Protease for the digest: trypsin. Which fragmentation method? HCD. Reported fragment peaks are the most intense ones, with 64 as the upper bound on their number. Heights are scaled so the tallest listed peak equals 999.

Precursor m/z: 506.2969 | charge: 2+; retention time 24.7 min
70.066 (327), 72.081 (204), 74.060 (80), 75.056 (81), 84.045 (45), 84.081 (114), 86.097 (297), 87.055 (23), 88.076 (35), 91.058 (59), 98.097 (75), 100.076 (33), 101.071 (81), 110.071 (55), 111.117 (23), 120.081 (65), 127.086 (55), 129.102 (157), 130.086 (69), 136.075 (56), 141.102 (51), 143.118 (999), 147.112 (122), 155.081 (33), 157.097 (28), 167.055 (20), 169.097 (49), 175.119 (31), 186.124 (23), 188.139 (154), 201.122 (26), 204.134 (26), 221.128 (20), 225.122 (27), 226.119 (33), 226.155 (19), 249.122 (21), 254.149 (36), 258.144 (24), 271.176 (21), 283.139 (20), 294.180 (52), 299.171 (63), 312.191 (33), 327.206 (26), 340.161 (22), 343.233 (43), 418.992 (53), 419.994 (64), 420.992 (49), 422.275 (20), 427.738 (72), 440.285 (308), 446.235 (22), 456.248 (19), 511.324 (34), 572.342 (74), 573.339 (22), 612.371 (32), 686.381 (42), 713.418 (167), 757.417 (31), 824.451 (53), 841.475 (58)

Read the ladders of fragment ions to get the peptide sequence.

At charge 2+, a precursor m/z of 506.2969 gives a neutral mass of 1010.579 Da.

In the y series, reading runs from the C-terminus and begins at water plus a proton (19.018):
y1 147.112: +128.094 = K
y3 343.233: +196.121 = a gap consistent with P + V
y4 440.285: +97.052 = P
y5 511.324: +71.039 = A
y6 612.371: +101.047 = T
y7 713.418: +101.047 = T
y8 841.475: +128.057 = Q
End of the y ladder to MH+: 170.11 = L/I with the terminal +57.02

Combined: [+57.0215]-LQTTAP(196.121 Da)K. These steps give only the mass of each gap. I and L are not distinguished.

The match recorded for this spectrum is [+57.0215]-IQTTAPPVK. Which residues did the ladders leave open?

The gap of 196.121 is PV, calculated 196.121.
The peptide's calculated mass is 1010.576 Da.

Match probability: 0.90
Ion assignments: y1 147.11 | y3 343.23 | y4 440.29 | y5 511.32 | y6 612.37 | y7 713.42 | y8 841.48 | b2 299.17 | y1-18 129.10 | y1-17 130.09 | y4-18 422.28 | y8-17 824.45 | a1 143.12 | a2 271.18 | internal-AP-28 141.10 | internal-AP 169.10 | internal-PPV 294.18 | immonium P 70.07 | immonium V 72.08 | immonium T 74.06 | immonium Q-17 84.05 | immonium K-17 84.08 | immonium L/I 86.10 | immonium Q 101.07